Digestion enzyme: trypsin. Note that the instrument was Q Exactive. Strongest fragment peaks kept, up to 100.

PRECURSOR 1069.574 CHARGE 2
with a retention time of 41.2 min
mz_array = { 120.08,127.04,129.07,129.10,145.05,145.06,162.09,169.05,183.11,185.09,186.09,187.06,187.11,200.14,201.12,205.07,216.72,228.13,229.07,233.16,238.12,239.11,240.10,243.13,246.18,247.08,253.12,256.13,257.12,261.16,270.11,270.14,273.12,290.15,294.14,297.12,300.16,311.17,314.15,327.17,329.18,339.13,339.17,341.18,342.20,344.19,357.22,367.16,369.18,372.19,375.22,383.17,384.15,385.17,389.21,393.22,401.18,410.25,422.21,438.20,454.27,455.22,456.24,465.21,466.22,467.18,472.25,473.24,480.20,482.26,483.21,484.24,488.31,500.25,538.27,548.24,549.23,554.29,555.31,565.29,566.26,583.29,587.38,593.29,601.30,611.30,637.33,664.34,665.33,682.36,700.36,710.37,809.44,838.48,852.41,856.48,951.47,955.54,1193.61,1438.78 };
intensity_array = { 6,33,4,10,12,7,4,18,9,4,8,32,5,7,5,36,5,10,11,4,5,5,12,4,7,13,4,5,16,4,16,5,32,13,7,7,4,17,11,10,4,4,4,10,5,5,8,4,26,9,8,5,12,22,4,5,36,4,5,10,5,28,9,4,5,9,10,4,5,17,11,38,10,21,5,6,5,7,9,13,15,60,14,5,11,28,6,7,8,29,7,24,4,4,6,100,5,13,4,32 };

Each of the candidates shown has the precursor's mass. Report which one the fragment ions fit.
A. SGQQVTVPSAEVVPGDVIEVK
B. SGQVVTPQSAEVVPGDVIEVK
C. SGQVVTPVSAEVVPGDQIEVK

A

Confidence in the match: 99%
Fragment annotation: 246.18: y2 +VK | 375.22: y3 +E | 488.31: y4 +I | 587.38: y5 +V | 856.48: y8 +PGD | 955.54: y9 +V | 1438.78: y14 | 145.06: b2 +SG | 273.12: b3 +Q | 401.18: b4 +Q | 500.25: b5 +V | 601.30: b6 +T | 700.36: b7 +V | 129.10: y1-18 | 357.22: y3-18 | 383.17: b4-18 | 384.15: b4-17 | 682.36: b7-18 | 472.25: a5 | 238.12: internal PSA-18 | 256.13: internal PSA | 270.11: internal PGD | 300.16: internal AEV | 311.17: internal QVT-18 | 314.15: internal GQQ | 329.18: internal QVT | 342.20: internal VIE | 369.18: internal VPGD | 385.17: internal PSAE | 482.26: internal PGDVI | 484.24: internal PSAEV | 611.30: internal PGDVIE